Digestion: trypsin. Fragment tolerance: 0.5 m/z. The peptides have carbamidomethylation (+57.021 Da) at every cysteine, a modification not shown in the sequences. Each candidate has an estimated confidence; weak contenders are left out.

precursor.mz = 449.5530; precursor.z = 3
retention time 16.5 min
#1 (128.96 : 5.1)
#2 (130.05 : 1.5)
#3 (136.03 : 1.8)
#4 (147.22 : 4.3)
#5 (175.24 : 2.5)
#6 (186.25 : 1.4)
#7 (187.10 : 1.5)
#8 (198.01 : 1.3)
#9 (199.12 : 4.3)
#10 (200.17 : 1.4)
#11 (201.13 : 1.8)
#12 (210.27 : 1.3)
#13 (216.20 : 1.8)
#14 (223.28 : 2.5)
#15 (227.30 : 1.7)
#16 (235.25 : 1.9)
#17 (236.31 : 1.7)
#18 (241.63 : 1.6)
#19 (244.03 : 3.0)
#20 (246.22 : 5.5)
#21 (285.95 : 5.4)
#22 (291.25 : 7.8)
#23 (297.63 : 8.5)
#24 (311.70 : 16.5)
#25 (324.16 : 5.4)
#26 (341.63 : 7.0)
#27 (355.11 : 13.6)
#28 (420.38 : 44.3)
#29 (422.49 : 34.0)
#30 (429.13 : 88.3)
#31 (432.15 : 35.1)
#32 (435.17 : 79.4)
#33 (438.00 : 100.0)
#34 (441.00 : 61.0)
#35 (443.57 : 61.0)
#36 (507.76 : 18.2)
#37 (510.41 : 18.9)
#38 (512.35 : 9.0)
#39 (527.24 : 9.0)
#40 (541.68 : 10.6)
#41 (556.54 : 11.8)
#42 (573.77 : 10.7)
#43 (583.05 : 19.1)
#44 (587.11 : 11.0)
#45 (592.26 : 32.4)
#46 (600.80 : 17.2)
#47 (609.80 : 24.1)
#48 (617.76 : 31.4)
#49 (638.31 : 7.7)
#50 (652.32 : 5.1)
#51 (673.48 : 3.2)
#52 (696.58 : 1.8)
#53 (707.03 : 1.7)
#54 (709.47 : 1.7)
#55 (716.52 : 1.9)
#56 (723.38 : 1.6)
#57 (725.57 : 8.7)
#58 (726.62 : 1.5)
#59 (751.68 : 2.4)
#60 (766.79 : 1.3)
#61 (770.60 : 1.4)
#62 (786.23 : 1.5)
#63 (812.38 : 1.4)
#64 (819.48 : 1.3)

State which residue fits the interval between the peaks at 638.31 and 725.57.
The match is serine (S): gap 87.26, residue mass 87.03.

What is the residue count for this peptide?
Length: 12 residues.

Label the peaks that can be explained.
- y1, 147.22
- y3^2+, 199.12
- y5^2+, 291.25
- y6, 638.31
- y7, 725.57
- y10^2+, 573.77
- y11^2+, 617.76
- b6^2+, 355.11
- b11^2+, 600.80
- b5^2+ or b9-H2O^3+, 311.70
- b8^2+ or y8^2+, 432.15
- parent-H2O^3+, 443.57
- y7 M+1, 726.62

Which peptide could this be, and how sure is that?
(ac)-ASQRHSGPSSYK
Posterior probability: 99%
Other contenders: none

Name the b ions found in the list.
b6 and b11.

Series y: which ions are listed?
y1, y3, y5, y6, y7, y10 and y11.

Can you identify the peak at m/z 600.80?
m/z 600.80 corresponds to b11^2+, i.e. the first 11 residues (ASQRHSGPSSY), charge 2+.

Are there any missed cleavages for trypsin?
1 missed, following R4.